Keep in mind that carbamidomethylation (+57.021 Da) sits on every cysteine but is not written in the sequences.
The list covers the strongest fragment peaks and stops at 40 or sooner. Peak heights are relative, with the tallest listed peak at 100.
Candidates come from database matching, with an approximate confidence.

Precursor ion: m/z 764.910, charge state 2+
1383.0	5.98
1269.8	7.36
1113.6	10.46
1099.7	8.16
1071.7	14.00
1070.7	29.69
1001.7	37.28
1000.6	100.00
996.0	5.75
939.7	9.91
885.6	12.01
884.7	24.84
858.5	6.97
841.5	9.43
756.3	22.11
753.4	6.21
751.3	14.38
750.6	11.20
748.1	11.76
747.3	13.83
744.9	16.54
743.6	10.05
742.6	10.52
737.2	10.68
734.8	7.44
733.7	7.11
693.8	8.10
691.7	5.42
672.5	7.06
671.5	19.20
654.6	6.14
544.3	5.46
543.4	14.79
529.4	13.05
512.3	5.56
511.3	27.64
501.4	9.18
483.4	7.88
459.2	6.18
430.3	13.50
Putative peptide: TGGNEWNVQIGILK
Confidence in the match: 0.99
Formula: C68H109N19O21
Protein match: Putative endonuclease MutS2 (mutSB, P94545)
Protein positions: 660-673
Observed mass: 1527.805 Da
Interpreted peaks: y4 430.3, b5 459.2, y5 543.4, y5 13C 544.3, y6-NH3 654.6, y6 671.5, y6 13C 672.5, y7-NH3 753.4, parent-H2O(2+) 756.3, b8 858.5, y8 884.7, y8 13C 885.6, y9 1070.7, y9 13C 1071.7, b10 1099.7, b12 1269.8

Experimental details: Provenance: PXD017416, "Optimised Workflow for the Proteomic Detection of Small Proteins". The material is from Bacillus subtilis subsp. subtilis str. 168. Sample details: strain: 168 trp+; material: cells; extract: Lys-C digest; method: LTQ Orbitrap Elite, CID. Which fragmentation method? CID. Fragment tolerance: 0.5 m/z.